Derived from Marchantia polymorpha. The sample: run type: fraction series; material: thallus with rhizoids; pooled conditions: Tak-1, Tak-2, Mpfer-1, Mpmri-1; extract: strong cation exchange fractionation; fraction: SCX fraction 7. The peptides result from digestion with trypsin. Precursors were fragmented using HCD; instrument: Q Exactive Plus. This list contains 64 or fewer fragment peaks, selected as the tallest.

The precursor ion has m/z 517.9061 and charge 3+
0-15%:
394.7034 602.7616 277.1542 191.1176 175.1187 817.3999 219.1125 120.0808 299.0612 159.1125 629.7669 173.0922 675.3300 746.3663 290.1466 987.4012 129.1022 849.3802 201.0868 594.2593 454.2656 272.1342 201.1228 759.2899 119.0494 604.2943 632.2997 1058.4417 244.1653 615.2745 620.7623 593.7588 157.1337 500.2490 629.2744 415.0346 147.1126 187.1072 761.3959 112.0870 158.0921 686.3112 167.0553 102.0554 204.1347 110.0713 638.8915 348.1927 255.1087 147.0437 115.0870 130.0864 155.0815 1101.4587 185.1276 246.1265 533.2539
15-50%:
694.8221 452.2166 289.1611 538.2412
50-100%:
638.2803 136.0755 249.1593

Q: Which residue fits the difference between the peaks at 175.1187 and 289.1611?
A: The two peaks differ by 114.0424; this matches asparagine (N), residue mass 114.0429.

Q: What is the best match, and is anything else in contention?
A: YLAEGDDRDVENR (confidence 0.99)

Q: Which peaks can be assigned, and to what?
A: {"102.0554": "immonium E", "112.0870": "immonium R-NH3", "136.0755": "immonium Y", "157.1337": "int LA-CO", "158.0921": "y1-NH3", "173.0922": "int AE-CO", "175.1187": "y1", "185.1276": "int LA", "201.0868": "int AE", "249.1593": "a2", "272.1342": "y2-NH3", "277.1542": "b2", "289.1611": "y2", "348.1927": "b3", "394.7034": "y6++", "452.2166": "y7++", "500.2490": "y4-NH3", "538.2412": "y9++", "593.7588": "y10-H2O++", "602.7616": "y10++", "615.2745": "y5-NH3", "629.2744": "y11-H2O++", "629.7669": "y11-NH3++", "632.2997": "y5", "638.2803": "y11++", "686.3112": "y12-NH3++", "694.8221": "y12++", "1058.4417": "y9-NH3"}
Likely also present: AFAAAADAAEK/2 at m/z 518.26, with y1 147.1126, b2 219.1125, y5 533.2539, y6 604.2943, y7 675.3300, y8 746.3663, y9 817.3999